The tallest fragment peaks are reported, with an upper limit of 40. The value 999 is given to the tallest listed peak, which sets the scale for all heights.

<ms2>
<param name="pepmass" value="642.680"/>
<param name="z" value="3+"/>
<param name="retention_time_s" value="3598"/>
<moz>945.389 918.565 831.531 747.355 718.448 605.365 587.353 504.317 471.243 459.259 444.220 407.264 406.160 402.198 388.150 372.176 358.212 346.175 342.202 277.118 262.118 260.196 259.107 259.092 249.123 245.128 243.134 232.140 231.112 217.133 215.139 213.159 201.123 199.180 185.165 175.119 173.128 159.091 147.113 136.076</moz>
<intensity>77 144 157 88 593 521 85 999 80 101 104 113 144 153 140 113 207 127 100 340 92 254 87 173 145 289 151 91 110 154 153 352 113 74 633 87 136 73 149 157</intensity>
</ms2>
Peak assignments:
| m/z | ion |
|---|---|
| 147.113 | y1 |
| 173.128 | SL-28 internal |
| 185.165 | a2 |
| 201.123 | SL internal |
| 213.159 | b2 |
| 215.139 | IT internal |
| 217.133 | PF-28 internal |
| 243.134 | LE internal |
| 245.128 | PF internal |
| 249.123 | EF-28 internal |
| 259.092 | EE internal |
| 259.107 | EF-18 internal |
| 260.196 | y2 |
| 262.118 | FN internal |
| 277.118 | EF internal |
| 342.202 | b3 |
| 346.175 | TPF internal |
| 358.212 | PFL internal |
| 372.176 | LEE internal |
| 388.150 | EEF-18 internal |
| 406.160 | EEF internal |
| 407.264 | y3 |
| 459.259 | ITPF internal |
| 471.243 | b4 |
| 504.317 | y4 |
| 587.353 | y5-18 |
| 605.365 | y5 |
| 718.448 | y6 |
| 747.355 | b6 |
| 831.531 | y7 |
| 918.565 | y8 |
First choice: VLEEFEFNSLITPFLK (99%)
Modified residues: none
Intensity explained: 88%
Bond coverage: 12 of 15
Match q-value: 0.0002
Protein match: DNA polymerase I (polA, B5Y8H3)
Position in protein: 250-265
Residues the ladder does not order: V1-L2, F5-E6, F7-N8

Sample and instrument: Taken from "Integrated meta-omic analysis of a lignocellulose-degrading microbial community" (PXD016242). Sample conditions: organism: SEM1b microbial consortium (Ruminiclostridium thermocellum, Coprothermobacter proteolyticus, Methanothermobacter thermautotrophicus and others); material: cells from culture; medium: spruce cellulose medium; time: 18 h. The digesting enzyme was trypsin. Tandem mass spectra were obtained on Q Exactive by means of HCD fragmentation.